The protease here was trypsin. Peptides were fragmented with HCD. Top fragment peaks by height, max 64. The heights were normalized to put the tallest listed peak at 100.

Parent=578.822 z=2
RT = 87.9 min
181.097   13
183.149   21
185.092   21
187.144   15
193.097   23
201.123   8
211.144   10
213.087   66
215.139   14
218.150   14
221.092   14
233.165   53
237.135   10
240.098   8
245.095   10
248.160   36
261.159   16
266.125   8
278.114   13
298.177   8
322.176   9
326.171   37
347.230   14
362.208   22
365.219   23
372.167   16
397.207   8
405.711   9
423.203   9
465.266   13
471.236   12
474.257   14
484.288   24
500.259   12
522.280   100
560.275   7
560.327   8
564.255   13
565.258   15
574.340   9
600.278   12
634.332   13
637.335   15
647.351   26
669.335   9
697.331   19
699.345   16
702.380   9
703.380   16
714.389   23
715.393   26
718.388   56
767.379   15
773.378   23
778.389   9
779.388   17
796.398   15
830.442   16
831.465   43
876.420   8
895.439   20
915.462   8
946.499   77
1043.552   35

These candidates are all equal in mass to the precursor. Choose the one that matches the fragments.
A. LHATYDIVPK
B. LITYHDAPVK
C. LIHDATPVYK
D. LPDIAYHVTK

Answer: D
How many b and y ions match? 2 for A, 2 for B, 4 for C and 12 for D.

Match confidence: near certain, 99%
Peaks accounted for: [(183.149, "a2"), (211.144, "b2"), (248.160, "y2"), (298.177, "a3"), (326.171, "b3"), (347.230, "y3"), (372.167, "internal AYH"), (397.207, "internal PDIA"), (405.711, "b7++"), (471.236, "internal AYHV"), (484.288, "y4"), (522.280, "y9++"), (560.275, "internal PDIAY"), (647.351, "y5"), (697.331, "internal PDIAYH"), (718.388, "y6"), (831.465, "y7"), (946.499, "y8"), (1043.552, "y9")]